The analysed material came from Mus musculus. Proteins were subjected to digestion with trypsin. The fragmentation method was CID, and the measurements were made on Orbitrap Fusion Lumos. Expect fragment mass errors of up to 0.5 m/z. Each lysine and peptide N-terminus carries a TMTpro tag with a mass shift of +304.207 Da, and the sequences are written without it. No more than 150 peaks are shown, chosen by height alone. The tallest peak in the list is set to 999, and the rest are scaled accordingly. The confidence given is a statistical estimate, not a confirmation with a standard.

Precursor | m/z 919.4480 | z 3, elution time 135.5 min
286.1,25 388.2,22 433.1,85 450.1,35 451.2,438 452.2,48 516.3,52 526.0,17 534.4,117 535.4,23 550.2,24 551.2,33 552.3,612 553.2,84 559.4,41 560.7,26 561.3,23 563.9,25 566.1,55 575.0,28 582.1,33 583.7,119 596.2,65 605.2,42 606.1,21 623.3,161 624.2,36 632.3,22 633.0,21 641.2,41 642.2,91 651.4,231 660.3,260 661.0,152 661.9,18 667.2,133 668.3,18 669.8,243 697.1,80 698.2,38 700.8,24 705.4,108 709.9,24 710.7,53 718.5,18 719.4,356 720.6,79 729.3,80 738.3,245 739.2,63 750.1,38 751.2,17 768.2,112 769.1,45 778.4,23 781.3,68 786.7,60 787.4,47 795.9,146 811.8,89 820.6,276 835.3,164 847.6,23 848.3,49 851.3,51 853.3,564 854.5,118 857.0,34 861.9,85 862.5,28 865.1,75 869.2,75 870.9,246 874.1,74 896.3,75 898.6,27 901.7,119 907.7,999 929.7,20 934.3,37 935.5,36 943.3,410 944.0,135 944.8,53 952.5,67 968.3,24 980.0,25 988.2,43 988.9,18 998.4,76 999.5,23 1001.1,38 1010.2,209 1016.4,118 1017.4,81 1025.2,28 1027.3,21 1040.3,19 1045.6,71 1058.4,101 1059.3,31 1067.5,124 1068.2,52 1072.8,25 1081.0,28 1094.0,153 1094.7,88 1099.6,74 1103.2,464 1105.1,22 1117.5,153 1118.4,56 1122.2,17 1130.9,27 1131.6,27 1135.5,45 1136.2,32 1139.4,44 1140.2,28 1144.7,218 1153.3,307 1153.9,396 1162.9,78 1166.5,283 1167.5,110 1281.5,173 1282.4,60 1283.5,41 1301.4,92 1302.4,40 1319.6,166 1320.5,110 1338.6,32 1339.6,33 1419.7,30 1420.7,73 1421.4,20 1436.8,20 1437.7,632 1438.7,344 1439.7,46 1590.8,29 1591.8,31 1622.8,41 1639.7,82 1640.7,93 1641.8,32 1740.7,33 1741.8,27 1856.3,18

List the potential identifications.
QYANDNGVDGVW[Oxidation]TYDDATK
ID confidence: high, 90%

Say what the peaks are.
433.1: b1, 451.2: y1, 452.2: y1 M+1, 534.4: b7++ or y2-H2O, 552.3: y2, 553.2: y2 M+1, 583.7: b8++, 596.2: b2, 623.3: y3, 624.2: y3 M+1, 641.2: b9++, 660.3: y8++, 661.0: b10-H2O++, 667.2: b3, 668.3: b3 M+1, 669.8: b10++, 709.9: y9++, 719.4: b11++, 729.3: y10-H2O++, 738.3: y4, 739.2: y4 M+1, 781.3: b4, 795.9: y11++, 811.8: b12-H2O++ or b12-NH3++, 820.6: b12++, 835.3: y5-H2O, 853.3: y5, 861.9: b13-H2O++, 870.9: b13++, 896.3: b5, 943.3: b14-H2O++, 998.4: y6-H2O, 999.5: y6-H2O M+1, 1010.2: b15++ or b6, 1016.4: y6, 1017.4: y6 M+1, 1045.6: y16++, 1058.4: b16-H2O++, 1067.5: b7 or b16++, 1081.0: y17++, 1094.0: b17-H2O++, 1103.2: b17++, 1117.5: y7, 1118.4: y7 M+1, 1153.9: b18++, 1166.5: b8, 1167.5: b8 M+1, 1281.5: b9, 1282.4: b9 M+1, 1301.4: y8-H2O, 1302.4: y8-H2O M+1, 1319.6: y8, 1338.6: b10, 1339.6: b10 M+1, 1437.7: b11, 1438.7: b11 M+1, 1590.8: y11, 1591.8: y11 M+1, 1639.7: b12, 1640.7: b12 M+1, 1740.7: b13, 1741.8: b13 M+1

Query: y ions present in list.
y1, y2, y3, y4, y5, y6, y7, y8, y9, y11, y16 and y17.